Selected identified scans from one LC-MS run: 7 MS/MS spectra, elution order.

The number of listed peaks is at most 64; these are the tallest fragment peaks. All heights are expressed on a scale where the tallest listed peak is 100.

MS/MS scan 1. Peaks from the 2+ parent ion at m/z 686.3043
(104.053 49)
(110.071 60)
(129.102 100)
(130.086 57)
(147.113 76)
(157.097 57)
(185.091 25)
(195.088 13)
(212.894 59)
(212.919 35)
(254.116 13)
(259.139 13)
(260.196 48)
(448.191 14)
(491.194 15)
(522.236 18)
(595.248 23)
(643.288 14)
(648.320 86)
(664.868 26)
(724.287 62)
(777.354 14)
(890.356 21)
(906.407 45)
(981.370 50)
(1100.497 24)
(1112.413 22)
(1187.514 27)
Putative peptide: SPSGHEEPC(cam)MLK
Match probability: 0.99
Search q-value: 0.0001
Species: Dreissena polymorpha
Precursor neutral mass: 1370.594 Da
Stretches of unproven order: S1-P2, P8-C9
Interpreted peaks:
(104.053 49) Imm-M
(110.071 60) Imm-H
(129.102 100) y1-H2O
(130.086 57) y1-NH3
(147.113 76) y1
(157.097 57) a2
(185.091 25) b2
(195.088 13) int GH
(212.894 59) n/a
(212.919 35) n/a
(254.116 13) b3-H2O
(259.139 13) n/a
(260.196 48) y2
(448.191 14) b5-H2O
(491.194 15) b9^2
(522.236 18) y8^2
(595.248 23) b6
(643.288 14) n/a
(648.320 86) y5
(664.868 26) n/a
(724.287 62) b7
(777.354 14) y6
(890.356 21) n/a
(906.407 45) y7
(981.370 50) b9
(1100.497 24) y9
(1112.413 22) b10
(1187.514 27) y10

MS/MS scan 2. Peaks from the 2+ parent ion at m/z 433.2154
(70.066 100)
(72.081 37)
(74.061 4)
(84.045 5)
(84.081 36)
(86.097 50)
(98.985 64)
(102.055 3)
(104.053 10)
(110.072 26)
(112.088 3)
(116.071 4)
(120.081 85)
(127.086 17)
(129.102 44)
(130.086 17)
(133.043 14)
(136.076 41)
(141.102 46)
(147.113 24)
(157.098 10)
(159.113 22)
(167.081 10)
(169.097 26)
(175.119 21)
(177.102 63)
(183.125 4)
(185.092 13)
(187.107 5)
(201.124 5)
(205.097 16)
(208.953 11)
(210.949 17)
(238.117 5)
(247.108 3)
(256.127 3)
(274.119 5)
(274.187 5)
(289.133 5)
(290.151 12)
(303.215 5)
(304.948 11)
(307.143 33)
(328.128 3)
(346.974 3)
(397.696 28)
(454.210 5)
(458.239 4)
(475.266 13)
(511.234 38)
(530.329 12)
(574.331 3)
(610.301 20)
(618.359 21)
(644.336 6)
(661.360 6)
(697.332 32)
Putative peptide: APSVGFC(cam)K
Match probability: 0.99
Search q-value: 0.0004
Species: Dreissena polymorpha
Precursor neutral mass: 864.416 Da
Stretches of unproven order: none
Interpreted peaks:
(70.066 100) Imm-P
(72.081 37) Imm-V
(74.061 4) n/a
(84.045 5) n/a
(84.081 36) Imm-K-NH3
(86.097 50) n/a
(98.985 64) n/a
(102.055 3) n/a
(104.053 10) n/a
(110.072 26) n/a
(112.088 3) n/a
(116.071 4) n/a
(120.081 85) Imm-F
(127.086 17) n/a
(129.102 44) y1-H2O
(130.086 17) y1-NH3
(133.043 14) Imm-C(cam)
(136.076 41) n/a
(141.102 46) a2
(147.113 24) y1
(157.098 10) int VG
(159.113 22) int SV-CO
(167.081 10) int PS-H2O
(169.097 26) b2
(175.119 21) n/a
(177.102 63) int GF-CO
(183.125 4) n/a
(185.092 13) int PS
(187.107 5) int SV
(201.124 5) n/a
(205.097 16) int GF
(208.953 11) n/a
(210.949 17) n/a
(238.117 5) b3-H2O
(247.108 3) n/a
(256.127 3) b3
(274.119 5) n/a
(274.187 5) n/a
(289.133 5) y2-H2O
(290.151 12) n/a
(303.215 5) n/a
(304.948 11) n/a
(307.143 33) y2
(328.128 3) n/a
(346.974 3) n/a
(397.696 28) y7^2
(454.210 5) y3
(458.239 4) n/a
(475.266 13) n/a
(511.234 38) y4
(530.329 12) n/a
(574.331 3) n/a
(610.301 20) y5
(618.359 21) n/a
(644.336 6) n/a
(661.360 6) n/a
(697.332 32) y6

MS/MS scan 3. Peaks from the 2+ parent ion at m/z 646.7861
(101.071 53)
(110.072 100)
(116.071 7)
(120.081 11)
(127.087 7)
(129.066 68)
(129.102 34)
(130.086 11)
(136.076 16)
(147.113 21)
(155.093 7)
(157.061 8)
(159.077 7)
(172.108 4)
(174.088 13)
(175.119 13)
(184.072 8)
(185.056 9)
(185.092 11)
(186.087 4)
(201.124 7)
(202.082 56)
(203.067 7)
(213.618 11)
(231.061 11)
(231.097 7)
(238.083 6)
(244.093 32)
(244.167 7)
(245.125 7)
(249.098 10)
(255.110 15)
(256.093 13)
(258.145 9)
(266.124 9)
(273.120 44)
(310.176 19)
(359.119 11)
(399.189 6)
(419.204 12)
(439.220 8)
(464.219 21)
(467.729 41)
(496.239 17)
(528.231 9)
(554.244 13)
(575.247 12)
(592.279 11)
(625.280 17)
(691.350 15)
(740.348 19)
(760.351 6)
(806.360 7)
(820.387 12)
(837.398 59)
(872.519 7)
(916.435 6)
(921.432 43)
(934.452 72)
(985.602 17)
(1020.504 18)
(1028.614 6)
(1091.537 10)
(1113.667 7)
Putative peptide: GADDPPSVDEYK
Match probability: 0.99
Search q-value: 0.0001
Species: Dreissena polymorpha
Precursor neutral mass: 1291.558 Da
Stretches of unproven order: G1-A2, S7-V8
Interpreted peaks:
(101.071 53) a2
(110.072 100) n/a
(116.071 7) n/a
(120.081 11) n/a
(127.087 7) n/a
(129.066 68) b2
(129.102 34) y1-H2O
(130.086 11) y1-NH3
(136.076 16) Imm-Y
(147.113 21) y1
(155.093 7) n/a
(157.061 8) n/a
(159.077 7) n/a
(172.108 4) n/a
(174.088 13) n/a
(175.119 13) n/a
(184.072 8) n/a
(185.056 9) n/a
(185.092 11) int PS
(186.087 4) n/a
(201.124 7) n/a
(202.082 56) n/a
(203.067 7) int DD-CO
(213.618 11) n/a
(231.061 11) int DD
(231.097 7) n/a
(238.083 6) n/a
(244.093 32) b3
(244.167 7) n/a
(245.125 7) n/a
(249.098 10) n/a
(255.110 15) n/a
(256.093 13) n/a
(258.145 9) n/a
(266.124 9) n/a
(273.120 44) n/a
(310.176 19) y2
(359.119 11) b4
(399.189 6) int PSVD
(419.204 12) y7^2
(439.220 8) y3
(464.219 21) n/a
(467.729 41) y8^2
(496.239 17) int PPSVD
(528.231 9) int PSVDE
(554.244 13) y4
(575.247 12) n/a
(592.279 11) n/a
(625.280 17) int PPSVDE
(691.350 15) n/a
(740.348 19) y6
(760.351 6) n/a
(806.360 7) n/a
(820.387 12) n/a
(837.398 59) y7
(872.519 7) n/a
(916.435 6) y8-H2O
(921.432 43) n/a
(934.452 72) y8
(985.602 17) n/a
(1020.504 18) n/a
(1028.614 6) n/a
(1091.537 10) n/a
(1113.667 7) n/a
Likely co-fragmented peptide: NSAVTEVQGMEK (2+, m/z 646.81): b2 at 202.082 | b3 at 273.120 | y4 at 464.219 | y5 at 592.279 | y7 at 820.387 | y8 at 921.432 | y9 at 1020.504 | y10 at 1091.537

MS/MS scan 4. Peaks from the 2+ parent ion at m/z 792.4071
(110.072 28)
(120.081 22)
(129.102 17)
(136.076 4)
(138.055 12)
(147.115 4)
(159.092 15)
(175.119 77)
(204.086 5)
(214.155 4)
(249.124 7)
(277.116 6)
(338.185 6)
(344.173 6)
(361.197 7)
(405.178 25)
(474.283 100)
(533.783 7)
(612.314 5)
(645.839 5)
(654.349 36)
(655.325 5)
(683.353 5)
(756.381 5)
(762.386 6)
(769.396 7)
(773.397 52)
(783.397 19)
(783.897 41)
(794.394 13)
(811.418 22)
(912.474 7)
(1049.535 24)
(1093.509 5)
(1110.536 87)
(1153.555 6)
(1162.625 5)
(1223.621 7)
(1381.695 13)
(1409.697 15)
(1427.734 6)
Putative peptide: FEQLHRPSDLWR
Match probability: 0.99
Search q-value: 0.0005
Species: Dreissena polymorpha
Precursor neutral mass: 1582.800 Da
Stretches of unproven order: F1-E2, P7-D9
Interpreted peaks:
(110.072 28) Imm-H
(120.081 22) Imm-F
(129.102 17) n/a
(136.076 4) n/a
(138.055 12) n/a
(147.115 4) n/a
(159.092 15) Imm-W
(175.119 77) y1
(204.086 5) n/a
(214.155 4) n/a
(249.124 7) a2
(277.116 6) b2
(338.185 6) n/a
(344.173 6) y2-NH3
(361.197 7) y2
(405.178 25) b3
(474.283 100) y3
(533.783 7) y8^2
(612.314 5) b10^2
(645.839 5) y10-NH3^2
(654.349 36) y10^2
(655.325 5) b5
(683.353 5) n/a
(756.381 5) n/a
(762.386 6) n/a
(769.396 7) n/a
(773.397 52) y6
(783.397 19) precursor-H2O^2
(783.897 41) precursor-NH3^2
(794.394 13) b6-NH3
(811.418 22) b6
(912.474 7) y7-NH3
(1049.535 24) y8-NH3
(1093.509 5) b9-NH3
(1110.536 87) b9
(1153.555 6) n/a
(1162.625 5) y9-NH3
(1223.621 7) b10
(1381.695 13) a11
(1409.697 15) b11
(1427.734 6) n/a

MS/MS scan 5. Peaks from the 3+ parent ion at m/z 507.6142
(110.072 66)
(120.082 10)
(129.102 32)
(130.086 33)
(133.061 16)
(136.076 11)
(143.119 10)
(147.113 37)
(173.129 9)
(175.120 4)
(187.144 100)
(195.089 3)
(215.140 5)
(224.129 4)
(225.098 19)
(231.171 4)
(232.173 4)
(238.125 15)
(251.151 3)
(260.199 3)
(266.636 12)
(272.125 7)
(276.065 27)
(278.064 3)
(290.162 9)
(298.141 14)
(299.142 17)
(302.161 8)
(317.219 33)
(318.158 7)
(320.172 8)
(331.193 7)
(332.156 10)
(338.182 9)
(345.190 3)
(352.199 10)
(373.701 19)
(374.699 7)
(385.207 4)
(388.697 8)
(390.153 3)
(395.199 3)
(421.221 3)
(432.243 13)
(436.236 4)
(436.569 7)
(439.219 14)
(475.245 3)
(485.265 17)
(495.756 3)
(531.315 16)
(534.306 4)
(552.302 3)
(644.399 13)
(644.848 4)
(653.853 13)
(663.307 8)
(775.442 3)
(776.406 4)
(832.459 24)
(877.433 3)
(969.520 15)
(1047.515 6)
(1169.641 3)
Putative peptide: TLHSIHGMIVDGLK
Match probability: 0.99
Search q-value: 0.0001
Species: Dreissena polymorpha
Precursor neutral mass: 1519.821 Da
Stretches of unproven order: T1-L2, S4-I5
Interpreted peaks:
(110.072 66) Imm-H
(120.082 10) n/a
(129.102 32) y1-H2O
(130.086 33) y1-NH3
(133.061 16) n/a
(136.076 11) n/a
(143.119 10) n/a
(147.113 37) y1
(173.129 9) n/a
(175.120 4) n/a
(187.144 100) a2
(195.089 3) int HG
(215.140 5) b2
(224.129 4) n/a
(225.098 19) int HS
(231.171 4) n/a
(232.173 4) n/a
(238.125 15) n/a
(251.151 3) int LH
(260.199 3) y2
(266.636 12) n/a
(272.125 7) int VDG
(276.065 27) n/a
(278.064 3) n/a
(290.162 9) n/a
(298.141 14) n/a
(299.142 17) n/a
(302.161 8) n/a
(317.219 33) y3
(318.158 7) n/a
(320.172 8) int LHS-H2O
(331.193 7) n/a
(332.156 10) n/a
(338.182 9) int LHS
(345.190 3) b6^2
(352.199 10) b3
(373.701 19) b7^2
(374.699 7) n/a
(385.207 4) int IVDG
(388.697 8) n/a
(390.153 3) n/a
(395.199 3) n/a
(421.221 3) b4-H2O
(432.243 13) y4
(436.236 4) y12^3
(436.569 7) n/a
(439.219 14) b8^2
(475.245 3) int HSIH
(485.265 17) y9^2
(495.756 3) n/a
(531.315 16) y5
(534.306 4) b5-H2O
(552.302 3) n/a
(644.399 13) y6
(644.848 4) y12-H2O^2
(653.853 13) y12^2
(663.307 8) n/a
(775.442 3) y7
(776.406 4) n/a
(832.459 24) y8
(877.433 3) b8
(969.520 15) y9
(1047.515 6) n/a
(1169.641 3) y11

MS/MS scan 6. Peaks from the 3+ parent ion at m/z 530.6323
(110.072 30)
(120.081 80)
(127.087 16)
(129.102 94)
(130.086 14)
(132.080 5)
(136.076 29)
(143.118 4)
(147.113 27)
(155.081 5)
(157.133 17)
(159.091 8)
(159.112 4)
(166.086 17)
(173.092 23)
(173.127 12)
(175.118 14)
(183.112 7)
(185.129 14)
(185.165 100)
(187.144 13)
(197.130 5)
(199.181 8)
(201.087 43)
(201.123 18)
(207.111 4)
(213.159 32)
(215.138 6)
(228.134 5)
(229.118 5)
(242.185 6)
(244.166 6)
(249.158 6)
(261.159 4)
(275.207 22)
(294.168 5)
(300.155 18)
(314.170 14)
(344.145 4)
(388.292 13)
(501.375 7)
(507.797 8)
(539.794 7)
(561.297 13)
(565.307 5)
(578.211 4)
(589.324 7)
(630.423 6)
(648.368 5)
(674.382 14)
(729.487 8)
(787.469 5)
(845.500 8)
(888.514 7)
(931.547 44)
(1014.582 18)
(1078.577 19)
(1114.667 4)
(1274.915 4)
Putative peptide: VLAEVM(ox)SDVELLKK
Match probability: 0.99
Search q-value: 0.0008
Precursor neutral mass: 1588.875 Da
Stretches of unproven order: V1-L2, A3-E4, S7-D8
Interpreted peaks:
(110.072 30) n/a
(120.081 80) n/a
(127.087 16) n/a
(129.102 94) y1-H2O
(130.086 14) y1-NH3
(132.080 5) n/a
(136.076 29) n/a
(143.118 4) n/a
(147.113 27) y1
(155.081 5) n/a
(157.133 17) n/a
(159.091 8) n/a
(159.112 4) n/a
(166.086 17) n/a
(173.092 23) n/a
(173.127 12) n/a
(175.118 14) n/a
(183.112 7) n/a
(185.129 14) n/a
(185.165 100) a2
(187.144 13) n/a
(197.130 5) n/a
(199.181 8) n/a
(201.087 43) n/a
(201.123 18) n/a
(207.111 4) n/a
(213.159 32) b2
(215.138 6) n/a
(228.134 5) n/a
(229.118 5) n/a
(242.185 6) n/a
(244.166 6) n/a
(249.158 6) n/a
(261.159 4) n/a
(275.207 22) y2
(294.168 5) n/a
(300.155 18) int AEV
(314.170 14) int LAE
(344.145 4) int DVE
(388.292 13) y3
(501.375 7) y4
(507.797 8) y9-CH4SO^2
(539.794 7) y9^2
(561.297 13) n/a
(565.307 5) n/a
(578.211 4) n/a
(589.324 7) y10^2
(630.423 6) y5
(648.368 5) n/a
(674.382 14) n/a
(729.487 8) y6
(787.469 5) n/a
(845.500 8) n/a
(888.514 7) n/a
(931.547 44) y8
(1014.582 18) y9-CH4SO
(1078.577 19) y9
(1114.667 4) n/a
(1274.915 4) n/a

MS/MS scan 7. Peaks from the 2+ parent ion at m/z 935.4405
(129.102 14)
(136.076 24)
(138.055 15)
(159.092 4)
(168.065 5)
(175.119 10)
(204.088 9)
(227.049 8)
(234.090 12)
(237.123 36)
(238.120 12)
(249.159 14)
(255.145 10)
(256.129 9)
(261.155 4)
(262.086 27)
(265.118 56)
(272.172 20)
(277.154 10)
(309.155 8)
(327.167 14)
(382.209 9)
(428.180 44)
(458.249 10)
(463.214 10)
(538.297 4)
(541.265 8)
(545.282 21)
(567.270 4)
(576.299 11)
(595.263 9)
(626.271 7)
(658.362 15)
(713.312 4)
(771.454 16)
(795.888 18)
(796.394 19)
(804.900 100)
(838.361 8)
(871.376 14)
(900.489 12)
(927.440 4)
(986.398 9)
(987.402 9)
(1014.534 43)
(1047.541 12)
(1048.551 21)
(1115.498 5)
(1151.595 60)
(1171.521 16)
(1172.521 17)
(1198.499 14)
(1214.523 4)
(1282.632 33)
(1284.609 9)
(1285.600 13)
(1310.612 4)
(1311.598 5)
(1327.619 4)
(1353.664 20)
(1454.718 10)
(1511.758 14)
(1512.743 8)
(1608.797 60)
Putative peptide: TC(cam)PGTAMHNEIISWPR
Match probability: 0.99
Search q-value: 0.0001
Species: Dreissena polymorpha
Precursor neutral mass: 1868.866 Da
Stretches of unproven order: T1-C2
Interpreted peaks:
(129.102 14) n/a
(136.076 24) n/a
(138.055 15) n/a
(159.092 4) Imm-W
(168.065 5) n/a
(175.119 10) y1
(204.088 9) n/a
(227.049 8) n/a
(234.090 12) a2
(237.123 36) n/a
(238.120 12) int PGT-H2O
(249.159 14) n/a
(255.145 10) y2-NH3
(256.129 9) int PGT
(261.155 4) n/a
(262.086 27) b2
(265.118 56) n/a
(272.172 20) y2
(277.154 10) n/a
(309.155 8) n/a
(327.167 14) int PGTA
(382.209 9) n/a
(428.180 44) n/a
(458.249 10) y3
(463.214 10) n/a
(538.297 4) n/a
(541.265 8) n/a
(545.282 21) y4
(567.270 4) n/a
(576.299 11) y9^2
(595.263 9) int PGTAMH
(626.271 7) n/a
(658.362 15) y5
(713.312 4) n/a
(771.454 16) y6
(795.888 18) y14-H2O^2
(796.394 19) y14-NH3^2
(804.900 100) y14^2
(838.361 8) n/a
(871.376 14) n/a
(900.489 12) y7
(927.440 4) n/a
(986.398 9) n/a
(987.402 9) n/a
(1014.534 43) y8
(1047.541 12) n/a
(1048.551 21) n/a
(1115.498 5) n/a
(1151.595 60) y9
(1171.521 16) n/a
(1172.521 17) n/a
(1198.499 14) n/a
(1214.523 4) n/a
(1282.632 33) y10
(1284.609 9) n/a
(1285.600 13) n/a
(1310.612 4) n/a
(1311.598 5) n/a
(1327.619 4) n/a
(1353.664 20) y11
(1454.718 10) y12
(1511.758 14) y13
(1512.743 8) n/a
(1608.797 60) y14

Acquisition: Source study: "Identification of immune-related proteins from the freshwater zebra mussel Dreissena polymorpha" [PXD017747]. Sample from Dreissena polymorpha. The protease here was trypsin. What were the spectra measured on? Q Exactive HF.